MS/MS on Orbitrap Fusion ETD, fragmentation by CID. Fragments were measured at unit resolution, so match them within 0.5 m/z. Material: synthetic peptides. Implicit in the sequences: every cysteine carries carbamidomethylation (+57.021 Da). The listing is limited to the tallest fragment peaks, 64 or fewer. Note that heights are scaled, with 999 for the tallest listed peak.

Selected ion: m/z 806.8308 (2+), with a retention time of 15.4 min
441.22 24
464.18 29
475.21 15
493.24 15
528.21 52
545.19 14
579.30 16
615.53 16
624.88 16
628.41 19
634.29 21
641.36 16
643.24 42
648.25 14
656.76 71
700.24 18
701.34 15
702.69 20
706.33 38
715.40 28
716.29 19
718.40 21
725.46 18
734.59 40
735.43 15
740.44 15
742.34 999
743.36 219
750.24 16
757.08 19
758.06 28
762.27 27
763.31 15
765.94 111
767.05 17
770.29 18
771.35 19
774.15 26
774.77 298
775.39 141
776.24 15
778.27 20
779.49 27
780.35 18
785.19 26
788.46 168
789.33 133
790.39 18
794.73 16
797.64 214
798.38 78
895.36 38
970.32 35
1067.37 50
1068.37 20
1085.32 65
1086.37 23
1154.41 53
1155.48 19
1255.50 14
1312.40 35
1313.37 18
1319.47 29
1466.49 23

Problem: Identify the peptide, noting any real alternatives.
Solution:
1. SNVGTSGDHDDSFM[Oxidation]K, probability 99%

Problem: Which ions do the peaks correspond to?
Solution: y5 (643.24); y12^2 (656.76); y13^2 (706.33); b8 (718.40); parent-H2O^2 (797.64); y7 (895.36); b10 (970.32); b11 (1085.32); b11 isotope (1086.37); y12 (1312.40); y12 isotope (1313.37); b13 (1319.47); b14 (1466.49)

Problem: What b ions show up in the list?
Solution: b8, b10, b11, b13 and b14.

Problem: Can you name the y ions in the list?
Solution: y5, y7, y12 and y13.